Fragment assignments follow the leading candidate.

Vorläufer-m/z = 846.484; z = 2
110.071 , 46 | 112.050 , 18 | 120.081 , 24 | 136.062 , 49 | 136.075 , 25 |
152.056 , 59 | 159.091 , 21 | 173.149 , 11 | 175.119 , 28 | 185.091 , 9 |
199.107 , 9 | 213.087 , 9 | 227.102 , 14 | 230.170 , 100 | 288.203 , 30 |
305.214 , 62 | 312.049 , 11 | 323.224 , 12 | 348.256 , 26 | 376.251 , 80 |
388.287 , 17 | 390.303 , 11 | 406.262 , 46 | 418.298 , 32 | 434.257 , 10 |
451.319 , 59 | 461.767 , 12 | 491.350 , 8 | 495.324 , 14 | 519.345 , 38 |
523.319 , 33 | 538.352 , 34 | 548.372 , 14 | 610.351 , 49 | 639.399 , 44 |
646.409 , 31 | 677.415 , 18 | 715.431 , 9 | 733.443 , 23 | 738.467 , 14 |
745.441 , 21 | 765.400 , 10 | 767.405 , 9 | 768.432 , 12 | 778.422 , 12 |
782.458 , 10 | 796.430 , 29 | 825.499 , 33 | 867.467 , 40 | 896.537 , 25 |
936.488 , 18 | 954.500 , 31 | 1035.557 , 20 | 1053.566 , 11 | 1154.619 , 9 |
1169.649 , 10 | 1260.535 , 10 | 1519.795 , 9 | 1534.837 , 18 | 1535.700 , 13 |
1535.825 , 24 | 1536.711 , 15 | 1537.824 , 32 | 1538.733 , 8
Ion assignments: y1 451.319 | y2 538.352 | y3 639.399 | y4 738.467 | y5 825.499 | y6 896.537 | y8 1169.649 | b1 376.251 | b2 523.319 | b3 610.351 | b4 796.430 | b5 867.467 | b6 954.500 | b7 1053.566 | b8 1154.619 | b4-H2O 778.422 | b6-H2O 936.488 | b7-H2O 1035.557 | a1 348.256 | a2 495.324 | a4 768.432 | immonium F 120.081 | immonium W 159.091 | intact tag 305.214
Rank 1: [TMTpro]-AFSWASVTSK[TMTpro] 99%
Chemical formula: C66[13C]14H124N14[15N]4O21
Share of listed intensity explained: 45%
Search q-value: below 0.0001
Source protein: Ras GTPase-activating protein-binding protein 2 (G3BP2, Q9UN86)
Location: 243-252
Protein's organism: Homo sapiens
Observed mass: 1690.953 Da
Stretches of unproven order: none

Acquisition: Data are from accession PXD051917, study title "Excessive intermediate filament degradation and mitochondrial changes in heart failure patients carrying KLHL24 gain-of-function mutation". The sample was obtained from Homo sapiens. The protein sample was treated with trypsin for digestion. Measured on Orbitrap Exploris 480 (HCD).